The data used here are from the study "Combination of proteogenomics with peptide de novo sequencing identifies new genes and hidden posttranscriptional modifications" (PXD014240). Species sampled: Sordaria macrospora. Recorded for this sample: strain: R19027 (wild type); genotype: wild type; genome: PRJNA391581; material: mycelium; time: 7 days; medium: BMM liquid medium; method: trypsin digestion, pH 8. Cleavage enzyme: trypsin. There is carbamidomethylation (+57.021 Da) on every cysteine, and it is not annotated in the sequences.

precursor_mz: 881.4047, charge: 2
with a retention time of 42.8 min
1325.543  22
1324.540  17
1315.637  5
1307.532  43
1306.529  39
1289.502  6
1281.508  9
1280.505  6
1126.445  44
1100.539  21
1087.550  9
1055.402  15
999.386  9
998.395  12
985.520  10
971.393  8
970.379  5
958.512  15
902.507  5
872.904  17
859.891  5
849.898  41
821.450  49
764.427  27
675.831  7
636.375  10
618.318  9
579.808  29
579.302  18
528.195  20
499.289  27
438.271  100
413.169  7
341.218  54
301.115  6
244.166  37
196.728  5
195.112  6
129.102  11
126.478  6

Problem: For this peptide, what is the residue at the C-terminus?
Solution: K = lysine.

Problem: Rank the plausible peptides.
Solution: (-17.03)-QSVDDFEGHGAPTPPPK
Reliability: almost certain, 98%
Other contenders: nothing close

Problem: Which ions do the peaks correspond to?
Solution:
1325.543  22 b13 13C
1324.540  17 b13
1315.637  5 ?
1307.532  43 b13-NH3
1306.529  39 b13-H2O
1289.502  6 ?
1281.508  9 ?
1280.505  6 ?
1126.445  44 b11
1100.539  21 ?
1087.550  9 y11
1055.402  15 b10
999.386  9 ?
998.395  12 b9
985.520  10 ?
971.393  8 ?
970.379  5 ?
958.512  15 y10
902.507  5 ?
872.904  17 p-NH3^2
859.891  5 ?
849.898  41 ?
821.450  49 ?
764.427  27 y8
675.831  7 ?
636.375  10 y6
618.318  9 ?
579.808  29 ?
579.302  18 ?
528.195  20 b5
499.289  27 ?
438.271  100 y4
413.169  7 b4
341.218  54 y3
301.115  6 ?
244.166  37 y2
196.728  5 ?
195.112  6 internal PP
129.102  11 y1-H2O
126.478  6 ?

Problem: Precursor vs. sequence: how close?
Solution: The theoretical value, m/z 881.4076, yields a relative error of -3.3 ppm.

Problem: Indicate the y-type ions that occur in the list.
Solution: y2, y3, y4, y6, y8, y10 and y11.

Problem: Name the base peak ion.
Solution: Ion y4 is the peak at m/z 438.271: the last 4 residues (PPPK), charge 1+.

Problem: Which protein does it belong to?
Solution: Protein kinase C-like (SMACR_04666, A0A8S8ZTD4), residues 86 to 102; the same sequence is also encoded elsewhere (other genes: 1).